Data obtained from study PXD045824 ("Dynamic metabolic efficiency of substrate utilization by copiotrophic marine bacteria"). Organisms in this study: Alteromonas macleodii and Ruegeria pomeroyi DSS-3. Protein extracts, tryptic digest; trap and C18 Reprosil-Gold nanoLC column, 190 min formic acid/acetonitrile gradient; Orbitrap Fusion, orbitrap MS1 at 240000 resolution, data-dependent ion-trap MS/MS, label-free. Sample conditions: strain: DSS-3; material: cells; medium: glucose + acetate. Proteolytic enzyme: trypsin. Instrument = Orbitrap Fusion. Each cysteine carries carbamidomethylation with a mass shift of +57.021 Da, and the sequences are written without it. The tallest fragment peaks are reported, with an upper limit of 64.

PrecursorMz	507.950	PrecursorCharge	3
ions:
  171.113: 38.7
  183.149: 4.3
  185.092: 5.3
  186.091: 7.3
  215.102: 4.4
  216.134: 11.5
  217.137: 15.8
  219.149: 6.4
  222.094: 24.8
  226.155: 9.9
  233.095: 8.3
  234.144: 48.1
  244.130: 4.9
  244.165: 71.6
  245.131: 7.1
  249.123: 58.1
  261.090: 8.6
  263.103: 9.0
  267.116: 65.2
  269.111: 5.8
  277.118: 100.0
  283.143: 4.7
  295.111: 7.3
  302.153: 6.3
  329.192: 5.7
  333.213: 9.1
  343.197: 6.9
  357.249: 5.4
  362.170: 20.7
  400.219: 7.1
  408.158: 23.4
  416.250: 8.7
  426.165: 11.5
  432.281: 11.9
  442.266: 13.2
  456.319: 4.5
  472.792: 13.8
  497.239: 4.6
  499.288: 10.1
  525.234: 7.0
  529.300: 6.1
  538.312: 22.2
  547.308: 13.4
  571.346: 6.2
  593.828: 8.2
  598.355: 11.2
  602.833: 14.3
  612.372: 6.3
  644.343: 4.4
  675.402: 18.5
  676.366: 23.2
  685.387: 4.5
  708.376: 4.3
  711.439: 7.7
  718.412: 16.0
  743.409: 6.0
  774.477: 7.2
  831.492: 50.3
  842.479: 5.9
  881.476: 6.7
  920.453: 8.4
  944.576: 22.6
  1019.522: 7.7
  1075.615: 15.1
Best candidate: AVFEMLGVKDVVSK
ID confidence: 99%
Next best: -
Modifications: none; Matched intensity: 40%; Bond coverage: 11 of 13; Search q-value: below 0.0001; Order taken from the database: A1-V2, S13-K14
Ion assignments:
831.492	y8+
234.144	y2+
171.113	b2+
408.158	FEM internal
676.366	y12++
944.576	y9+
538.312	y10++
675.402	y6+
1075.615	y10+
602.833	y11++
472.792	y9++
547.308	y5+
442.266	VKDV internal
432.281	y4+
216.134	y2-H2O+
333.213	y3+
416.250	y8++
593.828	y11-H2O++
774.477	y7+
400.219	GVKD internal
343.197	VKD internal
302.153	MLG internal
529.300	y5-H2O+